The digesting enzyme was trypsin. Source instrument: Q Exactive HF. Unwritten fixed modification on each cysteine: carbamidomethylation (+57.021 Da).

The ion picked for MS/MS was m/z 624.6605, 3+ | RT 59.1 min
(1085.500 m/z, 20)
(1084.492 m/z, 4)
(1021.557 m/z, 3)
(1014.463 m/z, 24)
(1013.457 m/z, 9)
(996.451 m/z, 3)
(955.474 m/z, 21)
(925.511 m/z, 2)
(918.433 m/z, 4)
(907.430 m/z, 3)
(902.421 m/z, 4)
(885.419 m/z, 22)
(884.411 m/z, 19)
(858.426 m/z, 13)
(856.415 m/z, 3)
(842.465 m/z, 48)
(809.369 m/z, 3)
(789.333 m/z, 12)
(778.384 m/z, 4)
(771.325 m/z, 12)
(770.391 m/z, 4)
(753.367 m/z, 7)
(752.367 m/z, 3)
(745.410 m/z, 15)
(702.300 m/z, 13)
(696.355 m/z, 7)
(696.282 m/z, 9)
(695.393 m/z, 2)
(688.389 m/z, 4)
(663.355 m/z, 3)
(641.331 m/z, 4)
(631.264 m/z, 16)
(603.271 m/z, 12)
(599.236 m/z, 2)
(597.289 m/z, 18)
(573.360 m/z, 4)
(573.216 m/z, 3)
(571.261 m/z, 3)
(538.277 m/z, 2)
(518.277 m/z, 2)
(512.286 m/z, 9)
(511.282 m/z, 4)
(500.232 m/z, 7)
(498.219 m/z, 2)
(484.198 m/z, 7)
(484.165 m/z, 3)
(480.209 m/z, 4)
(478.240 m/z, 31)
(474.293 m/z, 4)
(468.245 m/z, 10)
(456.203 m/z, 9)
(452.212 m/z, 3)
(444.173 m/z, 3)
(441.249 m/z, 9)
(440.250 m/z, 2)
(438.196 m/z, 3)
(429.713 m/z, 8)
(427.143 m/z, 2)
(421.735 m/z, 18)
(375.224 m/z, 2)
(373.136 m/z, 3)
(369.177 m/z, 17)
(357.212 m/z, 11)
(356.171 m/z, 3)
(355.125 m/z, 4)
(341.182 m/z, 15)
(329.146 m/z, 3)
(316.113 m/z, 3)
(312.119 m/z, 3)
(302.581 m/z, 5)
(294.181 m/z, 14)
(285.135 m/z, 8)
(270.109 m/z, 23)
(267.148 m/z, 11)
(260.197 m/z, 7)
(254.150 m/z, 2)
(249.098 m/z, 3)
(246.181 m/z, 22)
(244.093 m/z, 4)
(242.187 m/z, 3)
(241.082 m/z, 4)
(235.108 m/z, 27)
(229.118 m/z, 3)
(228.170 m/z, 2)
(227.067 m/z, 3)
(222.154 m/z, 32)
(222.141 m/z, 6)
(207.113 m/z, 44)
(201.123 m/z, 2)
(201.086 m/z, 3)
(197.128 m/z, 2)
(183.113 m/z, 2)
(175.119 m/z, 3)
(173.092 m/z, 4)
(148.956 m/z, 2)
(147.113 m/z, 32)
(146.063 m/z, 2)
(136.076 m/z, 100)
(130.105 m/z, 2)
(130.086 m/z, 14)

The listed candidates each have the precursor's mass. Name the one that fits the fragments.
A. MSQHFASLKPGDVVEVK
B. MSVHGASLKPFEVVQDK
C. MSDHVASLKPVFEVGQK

Chosen: A (MSQHFASLKPGDVVEVK).

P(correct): 99%
Ion assignments: 842.465 is y8; 147.113 is y1; 270.109 is int. PGD; 246.181 is y2; 884.411 is b8-H2O; 597.289 is int. PGDVVE; 421.735 is y8 2+; 369.177 is int. PGDV; 631.264 is b5; 745.410 is y7; 130.086 is y1-NH3; 702.300 is b6; 771.325 is b7-H2O; 789.333 is b7; 603.271 is a5; 357.212 is y3-H2O; 468.245 is int. PGDVV; 456.203 is a4; 484.198 is b4; 573.360 is y5; 902.421 is b8; 474.293 is y4; 688.389 is y6; 356.171 is int. HFA; 228.170 is y2-H2O; 375.224 is y3
Apparently also in the isolation window: YAEDQEAFFK, 2+, precursor 624.28. Ions: 235.108 is b2; 294.181 is y2; 441.249 is y3; 512.286 is y4; 641.331 is y5; 1013.457 is y8; 1084.492 is y9